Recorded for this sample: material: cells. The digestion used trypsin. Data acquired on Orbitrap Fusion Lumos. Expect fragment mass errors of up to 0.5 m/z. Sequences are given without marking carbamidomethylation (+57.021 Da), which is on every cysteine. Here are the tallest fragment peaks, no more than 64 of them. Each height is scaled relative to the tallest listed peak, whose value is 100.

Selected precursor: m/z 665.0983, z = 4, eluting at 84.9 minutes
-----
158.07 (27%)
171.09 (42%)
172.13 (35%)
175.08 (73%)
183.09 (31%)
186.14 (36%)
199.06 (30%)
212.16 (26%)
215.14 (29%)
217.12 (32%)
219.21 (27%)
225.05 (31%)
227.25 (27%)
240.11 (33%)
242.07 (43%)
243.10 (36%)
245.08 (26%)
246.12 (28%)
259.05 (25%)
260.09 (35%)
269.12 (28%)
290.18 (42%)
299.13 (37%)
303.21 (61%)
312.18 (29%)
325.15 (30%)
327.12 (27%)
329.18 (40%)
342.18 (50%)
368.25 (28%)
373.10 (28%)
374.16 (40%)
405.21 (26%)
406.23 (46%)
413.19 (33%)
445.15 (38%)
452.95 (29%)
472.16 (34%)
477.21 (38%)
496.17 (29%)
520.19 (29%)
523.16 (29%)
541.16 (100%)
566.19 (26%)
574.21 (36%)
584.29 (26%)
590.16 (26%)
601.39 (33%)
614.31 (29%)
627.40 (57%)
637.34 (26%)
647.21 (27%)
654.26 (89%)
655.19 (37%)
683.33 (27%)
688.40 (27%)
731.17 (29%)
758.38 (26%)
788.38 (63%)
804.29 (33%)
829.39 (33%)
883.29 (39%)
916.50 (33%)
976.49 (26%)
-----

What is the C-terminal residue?
K, that is, lysine.

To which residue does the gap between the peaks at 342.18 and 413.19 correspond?
Peak-to-peak difference 71.01; matches alanine (A), residue mass 71.04.

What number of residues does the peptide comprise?
Residue count: 28.

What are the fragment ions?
{"246.12": "y2", "303.21": "y3", "374.16": "y4", "445.15": "y5", "574.21": "y6", "758.38": "y8", "829.39": "y9", "976.49": "y10", "342.18": "b3", "413.19": "b4", "541.16": "b6", "654.26": "b7", "523.16": "b6-H2O", "655.19": "b7 13C"}

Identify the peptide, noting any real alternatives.
M[Oxidation]GHAGAIIAGGKGTADEKFAALEAAGVK (high, 99%)

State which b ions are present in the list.
b3, b4, b6 and b7.

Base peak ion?
The identity of the m/z 541.16 peak is b6: the first 6 residues (MGHAGA), charge 1+.

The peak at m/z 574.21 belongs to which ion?
m/z 574.21 is identified as y6, representing the last 6 residues (EAAGVK), charge 1+.